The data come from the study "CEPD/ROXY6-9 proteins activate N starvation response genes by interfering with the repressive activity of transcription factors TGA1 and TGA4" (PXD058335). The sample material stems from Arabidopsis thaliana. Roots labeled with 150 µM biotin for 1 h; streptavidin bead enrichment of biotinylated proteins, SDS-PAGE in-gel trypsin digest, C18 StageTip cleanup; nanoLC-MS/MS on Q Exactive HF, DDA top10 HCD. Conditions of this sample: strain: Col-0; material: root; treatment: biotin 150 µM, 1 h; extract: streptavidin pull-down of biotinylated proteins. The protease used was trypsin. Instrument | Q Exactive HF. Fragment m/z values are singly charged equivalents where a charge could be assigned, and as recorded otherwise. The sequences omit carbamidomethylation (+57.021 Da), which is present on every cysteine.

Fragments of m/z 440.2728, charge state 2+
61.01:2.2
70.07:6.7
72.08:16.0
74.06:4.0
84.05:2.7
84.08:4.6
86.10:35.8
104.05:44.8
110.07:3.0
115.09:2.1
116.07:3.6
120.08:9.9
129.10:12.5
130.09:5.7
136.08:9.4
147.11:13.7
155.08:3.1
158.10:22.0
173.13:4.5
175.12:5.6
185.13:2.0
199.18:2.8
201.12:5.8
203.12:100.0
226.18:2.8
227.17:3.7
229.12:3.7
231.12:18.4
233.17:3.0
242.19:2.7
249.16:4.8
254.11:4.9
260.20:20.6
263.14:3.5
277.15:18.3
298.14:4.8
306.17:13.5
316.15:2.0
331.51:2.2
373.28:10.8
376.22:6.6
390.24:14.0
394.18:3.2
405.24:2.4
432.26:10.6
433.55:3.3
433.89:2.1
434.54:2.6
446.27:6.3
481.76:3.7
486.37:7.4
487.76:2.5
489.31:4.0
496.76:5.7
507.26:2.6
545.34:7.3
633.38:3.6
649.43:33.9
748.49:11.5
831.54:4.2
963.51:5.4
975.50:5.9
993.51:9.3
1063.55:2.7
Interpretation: MVYLIIK (confident)
Mods: none
Mass error: +1.2 ppm
Backbone bonds with an ion: 6 of 6
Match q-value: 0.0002
Protein match: Coatomer subunit gamma (At4g34450, Q0WW26)
Protein positions: 89-95
Taxon: Arabidopsis thaliana
Order not shown by the fragments: none
Fragment matches:
m/z 72.08: imm. V
m/z 84.08: imm. K-NH3
m/z 86.10: imm. L/I
m/z 104.05: imm. M
m/z 129.10: y1-H2O
m/z 130.09: y1-NH3
m/z 136.08: imm. Y
m/z 147.11: y1
m/z 199.18: int(LI-CO)
m/z 203.12: a2
m/z 227.17: int(LI)
m/z 231.12: b2
m/z 242.19: y2-H2O
m/z 249.16: int(YL-CO)
m/z 260.20: y2
m/z 263.14: int(VY)
m/z 277.15: int(YL)
m/z 373.28: y3
m/z 376.22: int(VYL)
m/z 390.24: int(YLI)
m/z 394.18: b3
m/z 486.37: y4
m/z 507.26: b4
m/z 649.43: y5
m/z 748.49: y6